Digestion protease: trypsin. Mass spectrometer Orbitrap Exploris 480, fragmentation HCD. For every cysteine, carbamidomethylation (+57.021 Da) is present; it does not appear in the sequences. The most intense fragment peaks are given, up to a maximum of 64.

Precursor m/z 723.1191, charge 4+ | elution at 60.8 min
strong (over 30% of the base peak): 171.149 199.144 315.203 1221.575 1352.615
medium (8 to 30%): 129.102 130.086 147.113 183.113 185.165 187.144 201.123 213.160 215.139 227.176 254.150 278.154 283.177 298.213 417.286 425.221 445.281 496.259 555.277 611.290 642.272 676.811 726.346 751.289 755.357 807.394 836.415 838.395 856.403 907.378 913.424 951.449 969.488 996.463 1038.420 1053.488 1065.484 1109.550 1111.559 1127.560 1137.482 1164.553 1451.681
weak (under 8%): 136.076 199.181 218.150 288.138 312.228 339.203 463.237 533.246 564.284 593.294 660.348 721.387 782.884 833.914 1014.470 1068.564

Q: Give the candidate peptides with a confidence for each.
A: VVISAPGKDEDLTIVMGVNDDKYDPAK (99%)

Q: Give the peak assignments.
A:
- 171.149: a2
- 199.144: b2
- 315.203: y3
- 1221.575: y11
- 1352.615: y12
- 1065.484: y9
- 129.102: y1-H2O
- 147.113: y1
- 676.811: y12++
- 726.346: y13++
- 807.394: y22+++
- 611.290: y11++
- 187.144: int(LT-CO)
- 185.165: int(VI-CO)
- 1111.559: b11
- 215.139: int(LT)
- 283.177: int(PGK)
- 201.123: y2-NH3
- 642.272: int(PGKDED)
- 836.415: y7
- 951.449: y8
- 1451.681: y13
- 130.086: y1-NH3
- 213.160: int(VI)
- 1164.553: y10
- 218.150: y2
- 312.228: b3
- 288.138: int(VMG)
- 136.076: immonium Y
- 593.294: y5
- 721.387: y6
- 533.246: y9++
- 782.884: y14++

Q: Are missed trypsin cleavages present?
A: 2, located after K8 and K22.

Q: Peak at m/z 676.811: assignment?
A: m/z 676.811 represents y12++, namely the last 12 residues (MGVNDDKYDPAK), charge 2+.

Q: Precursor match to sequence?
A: Calculated m/z: 723.1192; error: -0.2 ppm.